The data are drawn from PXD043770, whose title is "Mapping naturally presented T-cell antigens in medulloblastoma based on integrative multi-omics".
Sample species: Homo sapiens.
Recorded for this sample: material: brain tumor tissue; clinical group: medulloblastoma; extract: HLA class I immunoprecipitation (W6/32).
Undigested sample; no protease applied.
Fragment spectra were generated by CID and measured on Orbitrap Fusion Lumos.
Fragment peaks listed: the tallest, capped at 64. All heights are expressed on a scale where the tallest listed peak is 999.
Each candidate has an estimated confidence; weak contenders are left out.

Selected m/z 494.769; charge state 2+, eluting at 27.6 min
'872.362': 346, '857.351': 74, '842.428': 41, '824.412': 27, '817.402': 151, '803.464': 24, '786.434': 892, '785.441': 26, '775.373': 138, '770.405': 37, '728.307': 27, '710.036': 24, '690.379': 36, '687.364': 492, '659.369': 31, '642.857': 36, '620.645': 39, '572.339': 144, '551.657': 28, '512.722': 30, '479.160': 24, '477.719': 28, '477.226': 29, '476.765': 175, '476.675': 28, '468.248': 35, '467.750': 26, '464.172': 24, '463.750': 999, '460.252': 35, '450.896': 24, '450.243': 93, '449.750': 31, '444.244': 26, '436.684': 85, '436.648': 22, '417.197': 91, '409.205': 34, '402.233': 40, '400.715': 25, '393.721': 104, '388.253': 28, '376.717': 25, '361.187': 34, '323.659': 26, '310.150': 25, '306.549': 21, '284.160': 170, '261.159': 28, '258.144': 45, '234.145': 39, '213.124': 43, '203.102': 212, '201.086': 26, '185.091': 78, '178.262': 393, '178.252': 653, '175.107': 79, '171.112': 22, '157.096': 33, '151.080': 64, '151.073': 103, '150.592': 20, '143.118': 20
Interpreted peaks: y3 +LQK 388.253, y5 +SP 572.339, y6 +D 687.364, y7 +V 786.434, y7(2+) 393.721, y8(2+) +T 444.244, b2 +TT 203.102, b4 +VD 417.197, b8 842.428, y2-NH3 258.144, b2-H2O 185.091, b3-H2O 284.160, b8-H2O 824.412, a2 175.107
Proposed sequence: TTVDSPLQK
Confidence: 99%
Monoisotopic mass: 987.5237 Da; Explained intensity: 36%; Bonds covered: 6 of 8; Neutral mass: 987.523 Da; Order not shown by the fragments: S5-P6, L7-Q8